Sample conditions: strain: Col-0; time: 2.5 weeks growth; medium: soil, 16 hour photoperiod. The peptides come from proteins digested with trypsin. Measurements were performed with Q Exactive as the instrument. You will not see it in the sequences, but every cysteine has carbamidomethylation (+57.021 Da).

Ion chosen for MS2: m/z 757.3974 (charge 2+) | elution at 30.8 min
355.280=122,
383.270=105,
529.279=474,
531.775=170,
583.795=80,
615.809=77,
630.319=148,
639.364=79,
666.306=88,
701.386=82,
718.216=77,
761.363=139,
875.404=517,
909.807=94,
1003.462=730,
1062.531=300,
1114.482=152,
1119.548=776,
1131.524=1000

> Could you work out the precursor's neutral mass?
The calculation (m/z − 1.00728) × 2 returns 1512.780 Da.

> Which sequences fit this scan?
VGLIQQNMTPEQR
Conf.: 99%

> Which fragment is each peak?
529.279 -> y_4, 630.319 -> y_5, 761.363 -> y_6, 875.404 -> y_7, 1003.462 -> y_8, 1131.524 -> y_9, 383.270 -> b_4, 1114.482 -> y_9-NH3

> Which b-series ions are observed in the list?
b4.

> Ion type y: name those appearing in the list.
y4, y5, y6, y7, y8 and y9.

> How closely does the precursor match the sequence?
Theoretical m/z = 757.3932, thus error = +5.5 ppm.